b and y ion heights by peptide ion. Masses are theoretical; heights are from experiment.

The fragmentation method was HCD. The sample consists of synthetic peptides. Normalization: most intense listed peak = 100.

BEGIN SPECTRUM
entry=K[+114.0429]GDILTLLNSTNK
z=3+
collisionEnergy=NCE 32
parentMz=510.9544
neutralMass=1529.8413
|Peak m/z|Rel. Int.|ion|
|:-:|:-:|:-:|
|147.113|5|y1|
|261.156|18|y2|
|300.167|3|b2|
|338.685|4|y6^2|
|362.203|15|y3|
|371.708|6|b6^2|
|395.227|2|y7^2|
|415.194|16|b3|
|428.250|1|b7^2|
|449.235|30|y4|
|528.278|65|b4|
|563.278|100|y5|
|585.330|1|b10^2|
|641.362|42|b5|
|676.362|87|y6|
|742.409|48|b6|
|789.446|29|y7|
|855.493|30|b7|
|890.494|23|y8|
|968.578|1|b8|
|1003.578|1|y9|
END SPECTRUM

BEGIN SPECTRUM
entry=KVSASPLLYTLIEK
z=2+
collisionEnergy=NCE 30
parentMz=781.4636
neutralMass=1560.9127
|Peak m/z|Rel. Int.|ion|
|:-:|:-:|:-:|
|147.113|39|y1|
|228.171|36|b2|
|276.155|39|y2|
|315.203|14|b3|
|386.240|18|b4|
|389.239|27|y3|
|473.272|36|b5|
|480.282|5|b9^2|
|502.324|16|y4|
|530.805|11|b10^2|
|545.331|7|y9^2|
|570.325|7|b6|
|603.371|30|y5|
|643.890|2|b12^2|
|683.409|16|b7|
|717.416|2|y13^2|
|766.435|32|y6|
|796.493|20|b8|
|879.519|14|y7|
|959.556|14|b9|
|992.603|9|y8|
|1060.604|16|b10|
|1089.655|91|y9|
|1173.688|18|b11|
|1176.688|36|y10|
|1247.725|16|y11|
|1286.772|14|b12|
|1334.757|100|y12|
|1415.814|9|b13|
|1433.825|25|y13|
END SPECTRUM

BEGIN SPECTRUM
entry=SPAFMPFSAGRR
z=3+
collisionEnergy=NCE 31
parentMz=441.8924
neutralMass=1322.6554
|Peak m/z|Rel. Int.|ion|
|:-:|:-:|:-:|
|175.119|11|y1|
|185.092|19|b2|
|256.129|10|b3|
|273.659|2|y5^2|
|347.193|2|y6^2|
|388.242|2|y3|
|395.720|70|y7^2|
|403.198|2|b4|
|459.279|3|y4|
|461.240|36|y8^2|
|534.774|63|y9^2|
|546.311|6|y5|
|570.293|100|y10^2|
|575.279|2|b11^2|
|618.819|8|y11^2|
|693.379|4|y6|
|790.432|17|y7|
|921.472|2|y8|
END SPECTRUM

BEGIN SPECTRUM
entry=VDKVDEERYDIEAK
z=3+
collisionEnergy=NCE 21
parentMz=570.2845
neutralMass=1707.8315
|Peak m/z|Rel. Int.|ion|
|:-:|:-:|:-:|
|147.113|7|y1|
|215.103|12|b2|
|218.150|61|y2|
|343.198|5|b3|
|442.266|6|b4|
|460.277|8|y4|
|512.259|51|y8^2|
|557.293|9|b5|
|576.780|20|y9^2|
|625.288|15|b10^2|
|634.294|26|y10^2|
|681.830|6|b11^2|
|683.828|56|y11^2|
|686.336|18|b6|
|746.352|100|b12^2|
|747.875|46|y12^2|
|781.870|14|b13^2|
|805.389|26|y13^2|
END SPECTRUM

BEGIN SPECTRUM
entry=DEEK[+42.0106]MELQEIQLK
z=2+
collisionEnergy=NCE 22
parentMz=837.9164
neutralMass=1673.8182
|Peak m/z|Rel. Int.|ion|
|:-:|:-:|:-:|
|147.113|24|y1|
|245.077|14|b2|
|260.197|38|y2|
|374.119|12|b3|
|388.255|65|y3|
|501.340|30|y4|
|544.225|77|b4|
|630.382|48|y5|
|651.360|33|y10^2|
|675.265|39|b5|
|715.882|43|y11^2|
|758.441|57|y6|
|764.864|3|b12^2|
|804.308|33|b6|
|871.525|58|y7|
|917.392|35|b7|
|1000.567|95|y8|
|1045.451|17|b8|
|1131.608|100|y9|
|1174.493|29|b9|
|1287.577|29|b10|
|1301.713|22|y10|
|1415.636|13|b11|
|1430.756|5|y11|
|1528.720|14|b12|
END SPECTRUM

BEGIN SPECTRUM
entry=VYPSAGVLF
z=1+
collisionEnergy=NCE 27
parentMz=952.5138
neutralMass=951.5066
|Peak m/z|Rel. Int.|ion|
|:-:|:-:|:-:|
|263.139|7|b2|
|279.170|5|y2|
|360.192|2|b3|
|447.224|2|b4|
|506.297|3|y5|
|518.261|7|b5|
|575.282|25|b6|
|674.351|48|b7|
|690.382|100|y7|
|787.435|20|b8|
|853.445|6|y8|
END SPECTRUM

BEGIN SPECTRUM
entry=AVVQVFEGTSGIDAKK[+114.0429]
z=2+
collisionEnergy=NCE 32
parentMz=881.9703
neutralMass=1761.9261
|Peak m/z|Rel. Int.|ion|
|:-:|:-:|:-:|
|171.113|53|b2|
|270.181|41|b3|
|389.251|37|y2|
|398.240|59|b4|
|460.288|42|y3|
|497.308|30|b5|
|575.315|37|y4|
|745.420|25|y6|
|832.452|40|y7|
|933.500|17|y8|
|990.521|82|y9|
|1119.564|47|y10|
|1266.632|100|y11|
|1365.701|40|y12|
|1493.759|21|y13|
END SPECTRUM

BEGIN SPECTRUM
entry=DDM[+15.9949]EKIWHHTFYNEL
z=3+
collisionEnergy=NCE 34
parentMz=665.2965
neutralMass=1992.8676
|Peak m/z|Rel. Int.|ion|
|:-:|:-:|:-:|
|132.102|100|y1|
|231.061|22|b2|
|375.187|2|y3|
|378.097|34|b3|
|462.217|2|y7^2|
|507.139|20|b4|
|536.232|3|b8^2|
|604.761|18|b9^2|
|623.786|11|y9^2|
|655.285|41|b10^2|
|680.328|2|y10^2|
|685.319|6|y5|
|728.819|45|b11^2|
|748.318|24|b6|
|810.351|21|b12^2|
|867.372|27|b13^2|
|931.894|6|b14^2|
|934.398|7|b7|
|1071.456|21|b8|
|1208.515|3|b9|
END SPECTRUM

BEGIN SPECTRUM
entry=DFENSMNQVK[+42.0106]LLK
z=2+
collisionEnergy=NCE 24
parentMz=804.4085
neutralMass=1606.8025
|Peak m/z|Rel. Int.|ion|
|:-:|:-:|:-:|
|147.113|100|y1|
|260.197|29|y2|
|263.103|49|b2|
|373.281|41|y3|
|392.145|34|b3|
|543.386|41|y4|
|593.220|24|b5|
|608.840|7|y10^2|
|642.455|23|y5|
|673.361|66|y11^2|
|770.513|19|y6|
|884.556|81|y7|
|1015.597|54|y8|
|1065.431|10|b9|
|1102.629|56|y9|
|1216.672|71|y10|
|1345.714|12|y11|
|1348.620|9|b11|
END SPECTRUM

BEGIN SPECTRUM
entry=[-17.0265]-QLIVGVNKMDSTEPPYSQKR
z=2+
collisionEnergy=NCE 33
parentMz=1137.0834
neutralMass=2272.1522
|Peak m/z|Rel. Int.|ion|
|:-:|:-:|:-:|
|175.119|13|y1|
|338.207|17|b3|
|431.272|5|y3|
|437.276|21|b4|
|494.297|35|b5|
|518.305|7|y4|
|593.366|4|b6|
|778.421|8|y6|
|840.904|12|y14^2|
|875.473|100|y7|
|918.949|5|y16^2|
|968.483|11|y17^2|
|1004.516|11|y8|
|1081.571|13|b10|
|1105.564|13|y9|
|1192.596|32|y10|
|1307.623|20|y11|
|1398.693|7|b13|
|1438.663|28|y12|
|1566.758|11|y13|
|1680.801|19|y14|
|1836.891|6|y16|
END SPECTRUM

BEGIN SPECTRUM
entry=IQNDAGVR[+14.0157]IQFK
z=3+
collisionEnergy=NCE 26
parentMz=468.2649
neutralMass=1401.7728
|Peak m/z|Rel. Int.|ion|
|:-:|:-:|:-:|
|147.113|3|y1|
|242.150|13|b2|
|294.181|3|y2|
|431.269|4|y7^2|
|466.787|15|y8^2|
|524.301|8|y9^2|
|581.322|100|y10^2|
|628.841|1|b11^2|
|645.352|54|y11^2|
|705.441|1|y5|
|861.531|3|y7|
|868.464|2|b8|
|932.568|2|y8|
END SPECTRUM

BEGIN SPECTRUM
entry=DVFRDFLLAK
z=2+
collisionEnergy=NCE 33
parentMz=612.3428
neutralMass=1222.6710
|Peak m/z|Rel. Int.|ion|
|:-:|:-:|:-:|
|147.113|52|y1|
|215.103|4|b2|
|218.150|63|y2|
|317.153|1|b5^2|
|331.234|17|y3|
|390.687|4|b6^2|
|444.318|3|y4|
|447.229|6|b7^2|
|505.295|4|y8^2|
|518.272|5|b4|
|554.829|39|y9^2|
|591.386|8|y5|
|633.299|15|b5|
|706.413|3|y6|
|780.367|35|b6|
|862.515|1|y7|
|893.452|100|b7|
|1006.536|72|b8|
|1009.583|4|y8|
|1077.573|43|b9|
END SPECTRUM